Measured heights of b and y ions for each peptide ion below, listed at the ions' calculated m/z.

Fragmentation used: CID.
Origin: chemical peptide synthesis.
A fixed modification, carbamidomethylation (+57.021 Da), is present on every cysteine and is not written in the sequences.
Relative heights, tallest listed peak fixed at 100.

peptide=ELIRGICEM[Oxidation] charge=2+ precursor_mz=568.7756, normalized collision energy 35
166.053 [5%] = y1
243.134 [7%] = b2
295.096 [20%] = y2
356.218 [3%] = b3
391.170 [1%] = y6^2+
447.712 [7%] = y7^2+
455.126 [100%] = y3
486.253 [2%] = b8^2+
504.254 [1%] = y8^2+
512.319 [19%] = b4
625.232 [22%] = y5
682.425 [51%] = b6
781.333 [32%] = y6
842.455 [23%] = b7
894.417 [14%] = y7
971.498 [20%] = b8

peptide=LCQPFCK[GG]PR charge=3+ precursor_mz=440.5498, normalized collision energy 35
136.589 [3%] = y2^2+
175.119 [8%] = y1
257.658 [13%] = y3^2+
272.172 [100%] = y2
274.122 [26%] = b2
337.674 [22%] = y4^2+
402.181 [54%] = b3
411.208 [11%] = y5^2+
459.734 [62%] = y6^2+
499.233 [30%] = b4
514.310 [77%] = y3
523.764 [38%] = y7^2+
524.739 [30%] = b7^2+
573.265 [2%] = b8^2+
603.779 [55%] = y8^2+
646.302 [16%] = b5
674.340 [59%] = y4
806.332 [6%] = b6
821.409 [2%] = y5
918.461 [6%] = y6

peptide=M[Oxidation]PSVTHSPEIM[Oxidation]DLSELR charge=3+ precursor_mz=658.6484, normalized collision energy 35
245.095 [10%] = b2
288.203 [16%] = y2
332.127 [3%] = b3
378.671 [3%] = b7^2+
417.246 [27%] = y3
427.197 [4%] = b8^2+
431.196 [6%] = b4
440.216 [13%] = y7^2+
491.719 [23%] = b9^2+
496.758 [12%] = y8^2+
504.278 [39%] = y4
532.244 [3%] = b5
548.261 [23%] = b10^2+
561.279 [5%] = y9^2+
609.805 [73%] = y10^2+
617.362 [29%] = y5
621.778 [23%] = b11^2+
653.321 [13%] = y11^2+
669.302 [4%] = b6
679.292 [29%] = b12^2+
721.851 [6%] = y12^2+
732.389 [36%] = y6
735.834 [16%] = b13^2+
756.334 [13%] = b7
772.375 [26%] = y13^2+
779.350 [6%] = b14^2+
821.909 [13%] = y14^2+
853.387 [3%] = b8
865.425 [100%] = y15^2+
879.424 [40%] = y7
900.413 [5%] = b16^2+
913.951 [27%] = y16^2+
982.430 [10%] = b9
992.508 [13%] = y8
1095.514 [6%] = b10
1121.551 [3%] = y9
1218.604 [9%] = y10
1305.635 [5%] = y11

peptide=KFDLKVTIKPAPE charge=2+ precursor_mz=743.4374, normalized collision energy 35
245.113 [78%] = y2
276.171 [6%] = b2
316.150 [6%] = y3
327.695 [2%] = y6^2+
391.198 [24%] = b3
413.203 [49%] = y4
427.753 [2%] = y8^2+
491.800 [3%] = y9^2+
504.282 [20%] = b4
537.340 [6%] = b9^2+
541.298 [57%] = y5
548.342 [26%] = y10^2+
585.866 [11%] = b10^2+
605.856 [25%] = y11^2+
621.384 [29%] = b11^2+
632.377 [46%] = b5
654.382 [37%] = y6
669.911 [90%] = b12^2+
679.390 [100%] = y12^2+
731.445 [28%] = b6
755.430 [48%] = y7
832.493 [23%] = b7
854.498 [83%] = y8
945.577 [99%] = b8
982.593 [41%] = y9
1073.672 [75%] = b9
1095.677 [71%] = y10
1170.724 [5%] = b10
1210.704 [25%] = y11
1241.762 [87%] = b11
1357.773 [7%] = y12